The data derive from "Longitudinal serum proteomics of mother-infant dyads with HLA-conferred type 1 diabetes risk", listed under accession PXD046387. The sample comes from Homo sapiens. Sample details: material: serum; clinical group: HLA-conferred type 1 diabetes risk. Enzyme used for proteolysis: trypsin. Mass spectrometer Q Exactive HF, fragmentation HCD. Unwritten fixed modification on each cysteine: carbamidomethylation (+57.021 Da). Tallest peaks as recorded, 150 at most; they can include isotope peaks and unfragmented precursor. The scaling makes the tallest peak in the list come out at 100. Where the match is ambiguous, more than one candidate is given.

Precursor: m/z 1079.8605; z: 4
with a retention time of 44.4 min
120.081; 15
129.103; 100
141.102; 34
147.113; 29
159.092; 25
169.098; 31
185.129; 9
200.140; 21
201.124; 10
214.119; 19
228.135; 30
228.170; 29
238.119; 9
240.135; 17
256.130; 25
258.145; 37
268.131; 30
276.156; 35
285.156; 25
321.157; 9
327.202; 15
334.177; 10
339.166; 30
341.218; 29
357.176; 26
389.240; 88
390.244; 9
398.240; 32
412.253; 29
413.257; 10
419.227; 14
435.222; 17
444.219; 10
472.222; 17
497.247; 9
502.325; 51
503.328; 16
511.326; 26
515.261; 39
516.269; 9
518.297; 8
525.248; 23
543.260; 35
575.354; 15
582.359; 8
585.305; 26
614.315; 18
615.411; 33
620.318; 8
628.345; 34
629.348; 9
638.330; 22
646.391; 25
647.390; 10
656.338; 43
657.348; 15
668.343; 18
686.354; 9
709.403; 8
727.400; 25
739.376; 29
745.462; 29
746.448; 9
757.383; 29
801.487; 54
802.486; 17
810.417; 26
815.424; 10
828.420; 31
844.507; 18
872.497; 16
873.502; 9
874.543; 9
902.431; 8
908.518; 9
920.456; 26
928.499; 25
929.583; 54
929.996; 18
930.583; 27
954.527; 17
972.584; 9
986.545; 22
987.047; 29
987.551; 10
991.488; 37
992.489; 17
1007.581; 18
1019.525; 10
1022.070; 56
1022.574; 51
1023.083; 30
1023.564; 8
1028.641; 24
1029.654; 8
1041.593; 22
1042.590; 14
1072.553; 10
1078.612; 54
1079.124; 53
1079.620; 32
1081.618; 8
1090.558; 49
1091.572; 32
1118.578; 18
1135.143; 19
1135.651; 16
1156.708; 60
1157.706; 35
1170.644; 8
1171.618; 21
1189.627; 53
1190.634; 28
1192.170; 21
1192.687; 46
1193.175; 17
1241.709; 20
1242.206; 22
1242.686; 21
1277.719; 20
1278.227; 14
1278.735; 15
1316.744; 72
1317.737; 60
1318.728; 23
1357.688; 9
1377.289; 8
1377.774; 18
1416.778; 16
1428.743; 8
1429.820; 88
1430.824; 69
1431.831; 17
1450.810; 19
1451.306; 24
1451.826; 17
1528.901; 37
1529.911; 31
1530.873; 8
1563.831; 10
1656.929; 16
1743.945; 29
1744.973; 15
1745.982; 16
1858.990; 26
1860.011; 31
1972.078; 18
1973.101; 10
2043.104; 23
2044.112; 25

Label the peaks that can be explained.
147.113,y1 +K
276.156,y2 +E
389.240,y3 +L
502.325,y4 +I
615.411,y5 +L
801.487,y6 +W
929.583,y7 +K
1028.641,y8 +V
1156.708,y10 +GA
1316.744,y11 +C
1429.820,y12 +L
1528.901,y13 +V
1656.929,y14 +Q
872.497,y15++ +S
1858.990,y16 +D
929.996,y16++
1972.078,y17 +I
986.545,y17++
2043.104,y18 +A
1022.070,y18++
1135.143,y20++ +LI
1192.170,y21++ +N
1241.709,y22++ +V
1377.289,y25++ +SLA
1450.810,y26++ +F
1744.973,y31++
169.098,b2 +AP
256.130,b3 +S
357.176,b4 +T
543.260,b5 +W
656.338,b6 +L
757.383,b7 +T
828.420,b8 +A
991.488,b9 +Y
1090.558,b10 +V
1189.627,b11 +V
1416.778,b13 +KV
1563.831,b14 +F
129.103,y1-H2O
258.145,y2-H2O
238.119,b3-H2O
339.166,b4-H2O
525.248,b5-H2O
638.330,b6-H2O
739.376,b7-H2O
810.417,b8-H2O
1072.553,b10-H2O
1171.618,b11-H2O
141.102,a2
228.135,a3
515.261,a5
628.345,a6
185.129,int. LA
201.124,int. SL
214.119,int. VN
228.170,int. VK
285.156,int. AVN
327.202,int. VNL
334.177,int. AYV
341.218,int. NLI
398.240,int. LAVN
412.253,int. NLIA
413.257,int. WLI
419.227,int. FSLA
435.222,int. TAYV
472.222,int. PSTW
585.305,int. PSTWL
686.354,int. PSTWLT
120.081,F immonium
159.092,W immonium
390.244,y3 13C
503.328,y4 13C
516.269,a5 13C
629.348,a6 13C
802.486,y6 13C
930.583,y7 13C
987.047,y17++ 13C
987.551,y17++ 13C2
992.489,b9 13C
1022.574,y18++ 13C
1023.083,y18++ 13C2
1135.651,y20++ 13C
1157.706,y10 13C
1190.634,b11 13C
1242.206,y22++ 13C
1317.737,y11 13C
1430.824,y12 13C
1431.831,y12 13C2
1451.306,y26++ 13C
1529.911,y13 13C
2044.112,y18 13C

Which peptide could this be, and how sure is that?
#1 APSTWLTAYVVKVFSLAVNLIAIDSQVLCGAVKWLILEK (high)

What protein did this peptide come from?
Complement C3 (C3, P01024), residues 1073 to 1111.

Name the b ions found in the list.
b2, b3, b4, b5, b6, b7, b8, b9, b10, b11, b13 and b14.